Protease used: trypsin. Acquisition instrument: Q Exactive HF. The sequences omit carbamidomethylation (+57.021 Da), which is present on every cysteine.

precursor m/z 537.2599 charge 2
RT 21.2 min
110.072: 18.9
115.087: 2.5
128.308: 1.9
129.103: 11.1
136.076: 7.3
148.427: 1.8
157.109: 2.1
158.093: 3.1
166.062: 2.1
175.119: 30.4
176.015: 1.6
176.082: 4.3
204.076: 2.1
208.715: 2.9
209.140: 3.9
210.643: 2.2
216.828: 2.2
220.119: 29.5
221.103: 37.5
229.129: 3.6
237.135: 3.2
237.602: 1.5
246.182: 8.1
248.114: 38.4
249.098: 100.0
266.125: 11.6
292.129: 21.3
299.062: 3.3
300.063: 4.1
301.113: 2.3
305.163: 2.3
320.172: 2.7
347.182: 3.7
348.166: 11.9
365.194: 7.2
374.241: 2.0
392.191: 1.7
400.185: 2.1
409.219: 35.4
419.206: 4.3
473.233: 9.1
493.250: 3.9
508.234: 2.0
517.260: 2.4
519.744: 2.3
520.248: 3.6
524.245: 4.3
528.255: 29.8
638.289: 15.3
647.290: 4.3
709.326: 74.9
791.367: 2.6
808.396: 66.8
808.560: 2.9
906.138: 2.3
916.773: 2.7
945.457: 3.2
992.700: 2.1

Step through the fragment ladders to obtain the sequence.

The precursor sits at m/z 537.2599 with charge 2+, so the neutral mass is 1072.505 Da.

The y series goes from the C-terminus, and its starting value is water plus a proton (19.018):
y1 175.119: +156.101 = R
y3 409.219: +234.100 = maybe A + Y, or F + S, or H + P; order not shown
y4 524.245: +115.026 = D
y5 638.289: +114.044 = N
y6 709.326: +71.037 = A
y7 808.396: +99.070 = V
y8 945.457: +137.061 = H
Between the last y ion and the whole peptide (MH+): 128.06 = Q

b ladder (N-terminus first), start = proton (1.007):
b2 266.125: +265.118 = maybe H + Q; order not shown
b3 365.194: +99.069 = V

Together the steps give QHVAND{234.100}R, with each open stretch written as its mass.

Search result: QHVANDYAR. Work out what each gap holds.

234.100 = YA (calculated 234.100)
The whole peptide comes to 1072.505 Da, against 1072.505 measured.

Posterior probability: 0.99
Annotated peaks:
mz,ion
110.072,immonium H
136.076,immonium Y
157.109,y1-H2O
158.093,y1-NH3
175.119,y1
209.140,int(HV-CO)
229.129,y2-NH3
237.135,int(HV)
248.114,b2-H2O
249.098,b2-NH3
266.125,b2
301.113,int(AND)
347.182,b3-H2O
348.166,b3-NH3
365.194,b3
392.191,y3-NH3
400.185,int(VAND)
409.219,y3
419.206,b4-NH3
473.233,y8 2+
524.245,y4
528.255,precursor-H2O 2+
638.289,y5
647.290,b6-H2O
709.326,y6
791.367,y7-NH3
808.396,y7
945.457,y8